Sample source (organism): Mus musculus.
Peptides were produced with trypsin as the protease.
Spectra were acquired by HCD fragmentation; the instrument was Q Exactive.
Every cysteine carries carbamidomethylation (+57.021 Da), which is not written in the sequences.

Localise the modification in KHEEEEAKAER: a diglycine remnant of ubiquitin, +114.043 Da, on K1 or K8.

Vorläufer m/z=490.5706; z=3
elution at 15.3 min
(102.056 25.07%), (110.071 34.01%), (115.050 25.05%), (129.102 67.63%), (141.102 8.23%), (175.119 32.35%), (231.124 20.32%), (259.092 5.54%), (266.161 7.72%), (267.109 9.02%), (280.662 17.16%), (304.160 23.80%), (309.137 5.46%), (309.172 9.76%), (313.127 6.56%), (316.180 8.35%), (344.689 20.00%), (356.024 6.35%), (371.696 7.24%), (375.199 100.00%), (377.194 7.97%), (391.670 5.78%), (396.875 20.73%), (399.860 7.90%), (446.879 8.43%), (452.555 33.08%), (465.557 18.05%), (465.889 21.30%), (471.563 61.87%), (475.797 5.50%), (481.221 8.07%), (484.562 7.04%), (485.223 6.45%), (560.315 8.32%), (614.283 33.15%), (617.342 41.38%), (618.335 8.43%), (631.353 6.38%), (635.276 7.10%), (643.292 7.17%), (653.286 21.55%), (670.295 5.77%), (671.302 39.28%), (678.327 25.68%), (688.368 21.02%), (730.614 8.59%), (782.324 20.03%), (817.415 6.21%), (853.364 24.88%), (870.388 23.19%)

Modification at K8 explains y4 at 617.342, y10²⁺ at 671.302 and b7 at 853.364; modification at K1 does not. The peptide is KHEEEEAK[GG]AER; the site is K8.

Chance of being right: 99%
Labelled peaks: immonium E 102.06 | immonium H 110.07 | y1 175.12 | int(EE) 259.09 | b2 266.16 | int(HE) 267.11 | y2 304.16 | y4²⁺ 309.17 | y5²⁺ 344.69 | y3 375.20 | b3-H2O 377.19 | b6²⁺ 391.67 | precursor-H2O³⁺ 484.56 | y4 617.34 | b5-H2O 635.28 | b5 653.29 | y10²⁺ 671.30 | y5 688.37 | b6 782.32 | y6 817.42 | b7 853.36